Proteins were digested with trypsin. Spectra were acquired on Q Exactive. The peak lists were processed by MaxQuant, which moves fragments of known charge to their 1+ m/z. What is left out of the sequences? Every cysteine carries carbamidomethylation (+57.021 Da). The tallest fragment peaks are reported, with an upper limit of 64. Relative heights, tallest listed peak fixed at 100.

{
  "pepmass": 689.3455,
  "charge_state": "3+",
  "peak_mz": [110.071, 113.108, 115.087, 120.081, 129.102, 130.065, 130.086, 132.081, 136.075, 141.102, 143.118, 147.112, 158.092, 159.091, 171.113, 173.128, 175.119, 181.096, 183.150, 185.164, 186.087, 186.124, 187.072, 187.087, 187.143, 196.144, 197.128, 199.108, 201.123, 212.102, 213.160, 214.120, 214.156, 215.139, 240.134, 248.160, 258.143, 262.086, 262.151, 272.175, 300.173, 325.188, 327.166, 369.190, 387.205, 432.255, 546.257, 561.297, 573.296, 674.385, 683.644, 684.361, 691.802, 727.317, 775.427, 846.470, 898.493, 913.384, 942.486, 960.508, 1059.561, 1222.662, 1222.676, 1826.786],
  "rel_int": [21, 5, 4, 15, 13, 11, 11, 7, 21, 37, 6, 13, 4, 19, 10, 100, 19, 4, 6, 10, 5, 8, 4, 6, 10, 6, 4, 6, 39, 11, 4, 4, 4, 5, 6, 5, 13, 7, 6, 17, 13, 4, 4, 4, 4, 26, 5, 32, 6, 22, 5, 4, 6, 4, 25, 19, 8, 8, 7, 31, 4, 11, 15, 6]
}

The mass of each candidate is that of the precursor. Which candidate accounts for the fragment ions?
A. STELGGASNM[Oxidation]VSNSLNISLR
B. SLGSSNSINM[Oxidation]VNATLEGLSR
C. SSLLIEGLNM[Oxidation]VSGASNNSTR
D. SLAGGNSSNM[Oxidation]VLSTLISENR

Answer: B, SLGSSNSINM[Oxidation]VNATLEGLSR. Matched b and y ion counts: 1 for A, 12 for B, 1 for C and 2 for D.

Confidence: 0.99
Annotated peaks: {"y1": 175.119, "y2": 262.151, "y4": 432.255, "y5": 561.297, "y6": 674.385, "y7": 775.427, "y8": 846.470, "y9": 960.508, "y10": 1059.561, "b2": 201.123, "b3": 258.143, "b6": 546.257, "y1-17": 158.092, "y9-18": 942.486, "b3-18": 240.134, "b4-18": 327.166, "a2": 173.128, "int. LG-28": 143.118, "int. LG": 171.113, "int. NA": 186.087, "int. VN-28": 186.124, "int. EG": 187.072, "int. TL-28": 187.143, "int. TL-18": 197.128, "int. VN": 214.120, "int. TL": 215.139, "int. NM[Oxidation]": 262.086}